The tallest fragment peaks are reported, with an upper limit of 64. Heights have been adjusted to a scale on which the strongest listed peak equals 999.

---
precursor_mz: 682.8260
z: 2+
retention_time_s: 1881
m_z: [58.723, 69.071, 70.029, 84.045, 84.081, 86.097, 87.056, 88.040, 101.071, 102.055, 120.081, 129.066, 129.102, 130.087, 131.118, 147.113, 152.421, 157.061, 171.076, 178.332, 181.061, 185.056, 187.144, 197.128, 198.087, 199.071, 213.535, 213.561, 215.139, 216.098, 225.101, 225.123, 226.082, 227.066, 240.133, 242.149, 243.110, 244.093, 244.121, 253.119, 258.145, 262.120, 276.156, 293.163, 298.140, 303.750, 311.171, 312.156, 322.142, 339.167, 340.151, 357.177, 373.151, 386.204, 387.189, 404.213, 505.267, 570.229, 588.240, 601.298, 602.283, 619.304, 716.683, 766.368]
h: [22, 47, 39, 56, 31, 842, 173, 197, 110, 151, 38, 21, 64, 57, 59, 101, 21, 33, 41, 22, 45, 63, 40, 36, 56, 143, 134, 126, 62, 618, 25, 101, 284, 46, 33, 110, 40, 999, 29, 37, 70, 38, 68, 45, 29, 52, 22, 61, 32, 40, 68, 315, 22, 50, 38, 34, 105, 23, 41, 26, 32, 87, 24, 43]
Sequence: NEIQNFNTQEK
How sure: 99%
Chemical formula: C57H89N17O22
Intensity explained: 73%
Backbone bonds with an ion: 8 of 10
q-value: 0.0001
Order not shown by the fragments: N1-E2, Q4-N5
Explained peaks: 84.045 imm(E-H2O), 84.081 imm(K-NH3), 86.097 imm(L/I), 87.056 a1, 101.071 imm(Q), 102.055 imm(E), 120.081 imm(F), 129.102 y1-H2O, 130.087 y1-NH3, 147.113 y1, 216.098 a2, 226.082 b2-H2O, 227.066 b2-NH3, 242.149 int(IQ), 243.110 int(QN), 244.093 b2, 258.145 y2-H2O, 262.120 int(NF), 276.156 y2, 339.167 b3-H2O, 340.151 b3-NH3, 357.177 b3, 386.204 y3-H2O, 387.189 y3-NH3, 404.213 y3, 505.267 y4, 601.298 y5-H2O, 602.283 y5-NH3, 619.304 y5, 766.368 y6

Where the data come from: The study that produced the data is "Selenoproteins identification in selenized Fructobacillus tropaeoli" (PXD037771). Species sampled: Fructobacillus tropaeoli. The sample: strain: CRL 2034; material: cell-free extract; medium: MRSf; time: 24 h growth; extract: size-exclusion chromatography selenium peak fraction, trypsin digest. Protease used: trypsin. How were the spectra acquired? On Q Exactive HF, using HCD.